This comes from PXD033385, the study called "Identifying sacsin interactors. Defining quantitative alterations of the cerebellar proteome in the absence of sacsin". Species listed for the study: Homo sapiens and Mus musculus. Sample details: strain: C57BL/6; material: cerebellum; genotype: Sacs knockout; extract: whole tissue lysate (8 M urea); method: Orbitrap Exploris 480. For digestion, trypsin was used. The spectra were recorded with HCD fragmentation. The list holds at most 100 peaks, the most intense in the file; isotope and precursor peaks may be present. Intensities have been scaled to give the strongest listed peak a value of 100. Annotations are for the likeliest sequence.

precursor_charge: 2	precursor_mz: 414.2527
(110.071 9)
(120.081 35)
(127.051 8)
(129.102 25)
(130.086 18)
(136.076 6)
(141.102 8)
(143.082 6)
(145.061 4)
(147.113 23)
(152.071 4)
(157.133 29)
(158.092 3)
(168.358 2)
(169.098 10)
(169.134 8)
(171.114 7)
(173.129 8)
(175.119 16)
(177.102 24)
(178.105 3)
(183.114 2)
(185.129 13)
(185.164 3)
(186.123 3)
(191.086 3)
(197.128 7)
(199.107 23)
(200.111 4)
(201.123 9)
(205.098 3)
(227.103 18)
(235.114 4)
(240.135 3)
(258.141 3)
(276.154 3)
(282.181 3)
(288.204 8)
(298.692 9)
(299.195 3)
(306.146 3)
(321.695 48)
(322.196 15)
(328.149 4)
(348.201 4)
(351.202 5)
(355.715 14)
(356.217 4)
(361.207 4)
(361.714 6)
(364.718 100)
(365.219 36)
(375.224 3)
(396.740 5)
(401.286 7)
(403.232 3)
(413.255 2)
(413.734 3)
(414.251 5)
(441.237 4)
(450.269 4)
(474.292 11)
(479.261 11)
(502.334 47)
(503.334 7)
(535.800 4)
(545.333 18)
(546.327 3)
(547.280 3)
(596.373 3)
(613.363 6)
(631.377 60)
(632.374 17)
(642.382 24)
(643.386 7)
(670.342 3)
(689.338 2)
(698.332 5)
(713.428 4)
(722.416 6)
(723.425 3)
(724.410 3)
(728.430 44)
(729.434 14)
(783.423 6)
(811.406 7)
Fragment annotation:
y1 175.119
y2 288.204
y3 401.286
y4 502.334
y5 631.377
y6 728.430
y6^2 364.718
b2 197.128
y1-NH3 158.092
y5-H2O 613.363
y6-H2O^2 355.715
a2 169.134
precursor^2 414.251
int PET 328.149
int PETL 441.237
y6-H2O^2 M+1 356.217
y6^2 M+1 365.219
y4 M+1 503.334
y6 M+1 729.434
Candidate: VPETLLR
Confidence: confident, 99%
Other contenders: none found
Elemental formula: C37H66N10O11 | Error: -0.5 ppm | Intensity explained: 40% | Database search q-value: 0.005 | Measured neutral mass: 826.491 Da | Order taken from the database: none